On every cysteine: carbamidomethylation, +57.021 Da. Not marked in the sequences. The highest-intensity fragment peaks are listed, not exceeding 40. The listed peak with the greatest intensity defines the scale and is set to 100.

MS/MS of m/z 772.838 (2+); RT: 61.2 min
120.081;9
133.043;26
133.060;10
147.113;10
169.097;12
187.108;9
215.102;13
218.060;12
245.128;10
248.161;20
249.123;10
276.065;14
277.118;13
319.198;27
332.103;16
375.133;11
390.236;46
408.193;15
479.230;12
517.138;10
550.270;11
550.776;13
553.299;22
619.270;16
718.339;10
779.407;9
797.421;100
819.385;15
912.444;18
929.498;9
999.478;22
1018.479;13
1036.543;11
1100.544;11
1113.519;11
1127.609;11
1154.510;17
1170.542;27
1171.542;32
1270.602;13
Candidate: VDCGNSDPFYAATK
Posterior probability: 99%
Mods: only the fixed ones
Molecular formula: C66H97N17O24S
Monoisotopic mass: 1543.6613 Da
Intensity explained: 71%
Bond coverage: 11 of 13
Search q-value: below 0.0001
Protein's organism: Mycobacterium tuberculosis
Precursor neutral mass: 1543.661 Da
Order not fixed by the main ion series: V1-D2, P8-F9
Ions assigned: {"F immonium": 120.081, "C(cam) immonium": 133.043, "y1": 147.113, "a2": 187.108, "b2": 215.102, "CG internal": 218.060, "PF internal": 245.128, "y2": 248.161, "DC internal": 276.065, "y3": 319.198, "CGN internal": 332.103, "b3": 375.133, "y4": 390.236, "PFY internal": 408.193, "PFYA internal": 479.230, "y5": 553.299, "y7-H2O": 779.407, "y7": 797.421, "y8": 912.444, "y9": 999.478, "y10": 1113.519, "y11": 1170.542, "y11 iso1": 1171.542}

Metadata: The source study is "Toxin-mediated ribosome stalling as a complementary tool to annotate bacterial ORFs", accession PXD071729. Taxonomy: Mycobacterium tuberculosis H37Rv. Cultures induced with anhydrotetracycline 36 h, labelled with azidohomoalanine 12 h; newly synthesized proteins captured on alkyne click-chemistry resin, on-column trypsin digestion; label-free LC-MS/MS on Orbitrap Eclipse. Digestion: trypsin. Data were collected on Orbitrap Eclipse.